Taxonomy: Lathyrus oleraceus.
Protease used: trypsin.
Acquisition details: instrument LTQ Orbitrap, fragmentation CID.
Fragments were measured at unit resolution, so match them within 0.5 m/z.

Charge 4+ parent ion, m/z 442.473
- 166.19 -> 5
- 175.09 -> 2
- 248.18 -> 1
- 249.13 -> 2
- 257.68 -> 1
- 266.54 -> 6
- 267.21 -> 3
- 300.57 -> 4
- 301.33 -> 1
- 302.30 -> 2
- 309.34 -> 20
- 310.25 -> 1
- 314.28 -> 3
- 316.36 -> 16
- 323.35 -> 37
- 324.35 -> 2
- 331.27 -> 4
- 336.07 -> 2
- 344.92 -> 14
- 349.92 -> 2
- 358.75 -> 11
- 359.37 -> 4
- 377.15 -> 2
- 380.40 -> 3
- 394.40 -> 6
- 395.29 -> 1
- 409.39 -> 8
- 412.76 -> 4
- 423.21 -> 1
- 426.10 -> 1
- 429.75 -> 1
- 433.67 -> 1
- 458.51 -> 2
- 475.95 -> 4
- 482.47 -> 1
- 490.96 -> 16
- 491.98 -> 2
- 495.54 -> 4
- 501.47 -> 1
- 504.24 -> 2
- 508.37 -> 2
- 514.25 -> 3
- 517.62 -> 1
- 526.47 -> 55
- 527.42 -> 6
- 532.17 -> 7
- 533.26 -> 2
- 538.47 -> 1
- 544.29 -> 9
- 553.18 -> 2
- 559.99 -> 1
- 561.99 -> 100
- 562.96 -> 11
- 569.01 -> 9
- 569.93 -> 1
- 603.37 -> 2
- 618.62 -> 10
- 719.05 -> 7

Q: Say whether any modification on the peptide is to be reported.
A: No, none.

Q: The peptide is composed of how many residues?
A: Residues: 15.

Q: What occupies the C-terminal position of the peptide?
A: Arginine, symbol R.

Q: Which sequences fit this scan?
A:
#1 HKEHIAAYGEGNERR: 99%

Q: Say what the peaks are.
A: 561.99 -> y10++, 526.47 -> y9++, 323.35 -> b5++, 490.96 -> y8++, 316.36 -> y5++, 358.75 -> b6++, 618.62 -> y11++, 569.01 -> b10++, 544.29 -> y14+++, 409.39 -> y7++, 719.05 -> b13++, 532.17 -> b4, 394.40 -> b7++, 166.19 -> y2++, 331.27 -> y2, 475.95 -> b8++, 514.25 -> b4-H2O, 533.26 -> b4 13C

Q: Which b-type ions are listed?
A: b4, b5, b6, b7, b8, b10 and b13.

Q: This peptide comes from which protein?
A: Glutamine synthetase root isozyme A (GS3A, P07694, Pisum sativum), residues 277 to 291; the same sequence is also encoded elsewhere (other genes: 2).